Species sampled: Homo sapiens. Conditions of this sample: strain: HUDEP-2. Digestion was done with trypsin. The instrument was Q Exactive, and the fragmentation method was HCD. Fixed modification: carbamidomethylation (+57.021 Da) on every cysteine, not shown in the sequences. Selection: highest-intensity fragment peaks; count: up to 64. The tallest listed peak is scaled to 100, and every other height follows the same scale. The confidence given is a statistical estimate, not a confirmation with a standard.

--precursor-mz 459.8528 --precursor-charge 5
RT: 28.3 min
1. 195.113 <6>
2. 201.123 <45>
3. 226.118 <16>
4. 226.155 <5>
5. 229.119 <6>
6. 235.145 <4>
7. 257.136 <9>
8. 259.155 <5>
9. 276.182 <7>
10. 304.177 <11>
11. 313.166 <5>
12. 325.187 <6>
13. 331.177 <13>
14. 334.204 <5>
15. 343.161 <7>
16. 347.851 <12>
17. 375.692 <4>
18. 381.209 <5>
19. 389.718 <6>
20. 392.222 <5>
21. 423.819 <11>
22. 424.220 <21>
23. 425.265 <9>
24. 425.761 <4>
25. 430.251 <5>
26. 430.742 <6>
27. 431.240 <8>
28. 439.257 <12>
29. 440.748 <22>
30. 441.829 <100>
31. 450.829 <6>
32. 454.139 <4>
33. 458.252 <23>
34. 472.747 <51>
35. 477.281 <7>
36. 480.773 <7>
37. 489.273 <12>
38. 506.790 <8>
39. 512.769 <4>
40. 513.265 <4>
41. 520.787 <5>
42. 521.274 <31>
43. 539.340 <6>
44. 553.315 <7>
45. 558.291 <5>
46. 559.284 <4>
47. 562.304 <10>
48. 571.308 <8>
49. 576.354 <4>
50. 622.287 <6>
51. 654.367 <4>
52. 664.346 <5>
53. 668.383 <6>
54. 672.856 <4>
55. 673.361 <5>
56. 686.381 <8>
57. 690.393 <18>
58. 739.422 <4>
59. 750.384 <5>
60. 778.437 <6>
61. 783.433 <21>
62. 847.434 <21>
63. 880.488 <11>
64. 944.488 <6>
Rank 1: (carb)-GRPKAPQVYTIPPPKEQM(ox)AK [leaning] or GRPK(carb)APQVYTIPPPKEQM(ox)AK [doubtful]
Localization is not certain.
Peak labels, assuming the first: y8^2 (472.747), y2-NH3 (201.123), y9^2 (521.274), y8-CH4SO^2 (440.748), y7^2 (424.220), y7-CH4SO (783.433), y7 (847.434), y9^3 (347.851), y9-CH4SO^2 (489.273), b8^2 (439.257), y8-CH4SO (880.488), b10-H2O^2 (562.304), b2 (257.136), b10^2 (571.308), y6-CH4SO (686.381), b5 (553.315), y5 (622.287), y8 (944.488), internal PQV (325.187), b7^2 (389.718), b7 (778.437), b8-NH3^2 (430.742), y6 (750.384), y5-CH4SO (558.291), b9^2 (520.787), b10^3 (381.209), b8-H2O^2 (430.251), y7-CH4SO^2 (392.222), y9-NH3^2 (512.769), y6^2 (375.692)